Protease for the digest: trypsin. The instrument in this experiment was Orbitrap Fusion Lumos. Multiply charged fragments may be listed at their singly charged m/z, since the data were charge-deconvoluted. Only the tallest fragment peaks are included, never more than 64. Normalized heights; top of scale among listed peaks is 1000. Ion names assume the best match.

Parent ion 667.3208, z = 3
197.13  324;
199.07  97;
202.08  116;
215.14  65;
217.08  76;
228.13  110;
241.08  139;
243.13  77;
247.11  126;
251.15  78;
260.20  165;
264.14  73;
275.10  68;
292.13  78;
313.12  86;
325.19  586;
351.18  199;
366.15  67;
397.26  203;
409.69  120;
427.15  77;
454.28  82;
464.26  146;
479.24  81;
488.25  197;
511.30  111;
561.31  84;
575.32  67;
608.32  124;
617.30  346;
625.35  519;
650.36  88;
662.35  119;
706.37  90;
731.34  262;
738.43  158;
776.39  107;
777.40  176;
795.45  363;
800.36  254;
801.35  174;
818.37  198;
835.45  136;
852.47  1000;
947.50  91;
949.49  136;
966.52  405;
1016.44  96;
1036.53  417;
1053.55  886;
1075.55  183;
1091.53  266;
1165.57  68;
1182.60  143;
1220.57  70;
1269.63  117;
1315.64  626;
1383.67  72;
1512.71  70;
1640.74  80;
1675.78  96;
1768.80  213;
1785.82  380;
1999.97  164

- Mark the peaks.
  y2 +IK = 260.20 | y3 +H = 397.26 | y4 +N = 511.30 | y5 +N = 625.35 | y6 +I = 738.43 | y7 +G = 795.45 | y8 +G = 852.47 | y9 +N = 966.52 | y10 +S = 1053.55 | y11 +E = 1182.60 | y12 +S = 1269.63 | y13 +N = 1383.67 | y14 +E = 1512.71 | y15 +Y = 1675.78 | b2 +PV = 197.13 | b3 +Q = 325.19 | b4 +Y = 488.25 | b5 +E = 617.30 | b6 +N = 731.34 | b7 +S = 818.37 | y5-NH3 = 608.32 | y8-NH3 = 835.45 | y9-NH3 = 949.49 | y10-NH3 = 1036.53 | y11-NH3 = 1165.57 | y16-H2O = 1785.82 | b7-H2O = 800.36 | b7-NH3 = 801.35 | b9-H2O = 1016.44 | int. SE-H2O = 199.07 | int. NS = 202.08 | int. SE = 217.08 | int. VQ = 228.13 | int. HI = 251.15 | int. QY-CO = 264.14 | int. QY = 292.13 | int. NNH = 366.15 | int. INNH = 479.24

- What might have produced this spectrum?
  PVQYENSESNGGINNHIK (0.99)

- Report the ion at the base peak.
  Identity of m/z 852.47: y8 - the last 8 residues (GGINNHIK), charge 1+.

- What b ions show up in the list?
  b2, b3, b4, b5, b6 and b7.

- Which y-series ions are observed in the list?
  y2, y3, y4, y5, y6, y7, y8, y9, y10, y11, y12, y13, y14 and y15.